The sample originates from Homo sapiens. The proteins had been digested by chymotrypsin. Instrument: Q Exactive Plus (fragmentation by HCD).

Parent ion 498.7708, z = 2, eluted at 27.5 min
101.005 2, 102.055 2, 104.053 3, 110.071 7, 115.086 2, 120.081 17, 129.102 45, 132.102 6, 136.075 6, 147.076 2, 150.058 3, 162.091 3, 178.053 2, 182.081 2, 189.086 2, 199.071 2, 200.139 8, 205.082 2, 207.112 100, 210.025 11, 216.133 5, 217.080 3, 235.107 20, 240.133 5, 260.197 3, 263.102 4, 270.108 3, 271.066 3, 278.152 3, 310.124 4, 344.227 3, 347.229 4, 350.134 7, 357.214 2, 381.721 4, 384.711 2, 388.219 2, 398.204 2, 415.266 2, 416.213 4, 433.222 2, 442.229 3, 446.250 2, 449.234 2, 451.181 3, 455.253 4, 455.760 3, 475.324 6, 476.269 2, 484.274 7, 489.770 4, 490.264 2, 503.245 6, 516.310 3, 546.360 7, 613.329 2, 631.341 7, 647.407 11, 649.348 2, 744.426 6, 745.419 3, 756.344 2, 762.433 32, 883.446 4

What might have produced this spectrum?
SFDTAKSKL, probability 99%

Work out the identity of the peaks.
| m/z | ion |
|---|---|
| 120.08 | imm. F |
| 132.10 | y1 |
| 189.09 | int. DT-CO |
| 199.07 | int. DT-H2O |
| 200.14 | int. AK |
| 207.11 | a2 |
| 216.13 | int. KS |
| 217.08 | int. DT |
| 235.11 | b2 |
| 260.20 | y2 |
| 263.10 | int. FD |
| 344.23 | int. KSK |
| 347.23 | y3 |
| 350.13 | b3 |
| 381.72 | y7(2+) |
| 388.22 | int. TAKS |
| 415.27 | int. AKSK |
| 416.21 | int. DTAK |
| 433.22 | b8(2+) |
| 446.25 | y8-H2O(2+) |
| 451.18 | b4 |
| 455.25 | y8(2+) |
| 475.32 | y4 |
| 489.77 | precursor-H2O(2+) |
| 546.36 | y5 |
| 647.41 | y6 |
| 744.43 | y7-H2O |
| 762.43 | y7 |

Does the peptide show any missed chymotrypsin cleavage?
Total missed: 1 (after F2).

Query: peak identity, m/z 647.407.
m/z 647.407 is y6: the last 6 residues (TAKSKL), charge 1+.